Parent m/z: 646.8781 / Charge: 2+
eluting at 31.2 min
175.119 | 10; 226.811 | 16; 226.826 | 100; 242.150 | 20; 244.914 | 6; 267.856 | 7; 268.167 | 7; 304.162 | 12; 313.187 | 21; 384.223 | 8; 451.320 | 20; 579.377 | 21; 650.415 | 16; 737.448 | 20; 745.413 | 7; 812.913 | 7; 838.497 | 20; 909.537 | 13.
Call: LQAAATSAQK(tmtpro) (confidence 99%)
Formula: C49[13C]7H98N14[15N]2O18
Theoretical neutral mass: 1291.7421 Da
Precursor mass error: -0.3 ppm
Bond coverage: 8 of 9
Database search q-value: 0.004
Residues whose order the peaks leave open: L1-Q2
Explained peaks:
b3+	313.187
y2+	579.377
b2+	242.150
y1+	451.320
y5+	838.497
y4+	737.448
y3+	650.415
y6+	909.537
b4+	384.223

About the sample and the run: Proteolysis was carried out with trypsin. Instrument used: Orbitrap Fusion Lumos.